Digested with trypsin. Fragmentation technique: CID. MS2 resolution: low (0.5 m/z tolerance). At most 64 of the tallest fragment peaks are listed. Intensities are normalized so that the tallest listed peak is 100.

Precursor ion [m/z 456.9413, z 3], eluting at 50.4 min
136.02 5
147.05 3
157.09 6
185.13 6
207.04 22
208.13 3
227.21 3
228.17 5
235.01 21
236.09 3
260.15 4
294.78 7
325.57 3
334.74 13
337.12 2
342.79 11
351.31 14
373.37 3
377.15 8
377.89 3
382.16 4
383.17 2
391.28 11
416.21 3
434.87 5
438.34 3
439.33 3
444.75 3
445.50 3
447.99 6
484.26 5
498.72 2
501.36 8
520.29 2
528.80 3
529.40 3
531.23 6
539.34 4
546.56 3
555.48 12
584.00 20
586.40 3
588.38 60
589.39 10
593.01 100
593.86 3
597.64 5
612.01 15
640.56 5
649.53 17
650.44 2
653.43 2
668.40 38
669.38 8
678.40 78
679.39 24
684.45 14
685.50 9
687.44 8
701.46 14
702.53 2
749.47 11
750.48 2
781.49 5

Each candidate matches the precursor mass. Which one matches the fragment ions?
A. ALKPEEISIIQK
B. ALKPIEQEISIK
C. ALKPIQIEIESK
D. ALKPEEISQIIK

ALKPEEISQIIK, candidate D.

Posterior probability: 99%
Fragment ions:
- 147.05: y1
- 185.13: b2
- 260.15: y2
- 334.74: b6(2+)
- 351.31: y6(2+)
- 373.37: y3
- 391.28: b7(2+)
- 501.36: y4
- 528.80: y9(2+)
- 539.34: b5
- 555.48: b10(2+)
- 584.00: y10-18(2+)
- 588.38: y5
- 589.39: y5+i
- 593.01: y10(2+)
- 612.01: b11(2+)
- 649.53: y11(2+)
- 668.40: b6
- 669.38: b6+i
- 684.45: y6-17
- 701.46: y6
- 702.53: y6+i
- 781.49: b7